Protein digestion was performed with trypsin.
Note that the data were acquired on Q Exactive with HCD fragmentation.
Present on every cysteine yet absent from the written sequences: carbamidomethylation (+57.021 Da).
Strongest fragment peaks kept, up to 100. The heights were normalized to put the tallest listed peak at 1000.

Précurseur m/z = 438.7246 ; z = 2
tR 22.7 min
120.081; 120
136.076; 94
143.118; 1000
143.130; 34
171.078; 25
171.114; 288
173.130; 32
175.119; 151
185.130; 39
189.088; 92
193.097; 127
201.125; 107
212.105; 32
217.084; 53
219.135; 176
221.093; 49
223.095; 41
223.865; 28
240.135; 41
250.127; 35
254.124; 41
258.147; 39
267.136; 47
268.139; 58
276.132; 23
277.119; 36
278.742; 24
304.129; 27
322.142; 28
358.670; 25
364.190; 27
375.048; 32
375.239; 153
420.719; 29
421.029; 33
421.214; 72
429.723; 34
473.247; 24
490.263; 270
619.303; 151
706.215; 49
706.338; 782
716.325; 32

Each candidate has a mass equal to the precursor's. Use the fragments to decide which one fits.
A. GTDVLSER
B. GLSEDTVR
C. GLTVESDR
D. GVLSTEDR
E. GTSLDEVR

The answer is GLSEDTVR, option B.

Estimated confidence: 99%
Peaks accounted for:
  143.12 a2
  706.34 y6
  171.11 b2
  490.26 y4
  375.24 y3
  175.12 y1
  619.30 y5
  201.13 internal-LS
  189.09 internal-SE-CO
  217.08 internal-SE
  240.14 b3-H2O
  258.15 b3
  429.72 p-H2O^2+
  173.13 internal-LS-CO